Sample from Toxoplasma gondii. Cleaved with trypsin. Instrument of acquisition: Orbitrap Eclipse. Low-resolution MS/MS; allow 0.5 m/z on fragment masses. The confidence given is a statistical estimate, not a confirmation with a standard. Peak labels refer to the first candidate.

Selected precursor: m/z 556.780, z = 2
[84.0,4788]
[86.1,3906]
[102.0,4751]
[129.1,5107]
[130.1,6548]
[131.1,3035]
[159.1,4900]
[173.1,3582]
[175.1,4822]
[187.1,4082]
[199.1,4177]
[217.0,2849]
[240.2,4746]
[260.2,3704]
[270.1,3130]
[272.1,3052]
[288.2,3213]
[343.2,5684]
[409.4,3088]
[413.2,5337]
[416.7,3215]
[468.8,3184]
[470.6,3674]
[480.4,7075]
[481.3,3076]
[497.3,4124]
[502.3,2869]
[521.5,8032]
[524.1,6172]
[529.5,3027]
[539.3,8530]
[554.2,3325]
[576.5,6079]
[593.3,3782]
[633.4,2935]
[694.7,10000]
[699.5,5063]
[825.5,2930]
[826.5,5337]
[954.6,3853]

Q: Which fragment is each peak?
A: imm(L/I) at 86.1, b2 at 159.1, y1 at 175.1, a3 at 260.2, y2 at 272.1, b3 at 288.2, y3 at 343.2, y7 2+ at 413.2, y4 at 480.4, y4 M+1 at 481.3, b5-H2O at 502.3, y9 2+ at 521.5, y5 at 593.3, b6 at 633.4, y7 at 825.5, y8 at 954.6

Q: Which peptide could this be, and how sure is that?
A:
- ASEMTIHAPR	very high

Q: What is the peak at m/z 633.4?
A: The ion at m/z 633.4 is b6, corresponding to the first 6 residues (ASEMTI), charge 1+.

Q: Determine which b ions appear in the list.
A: b2, b3 and b6.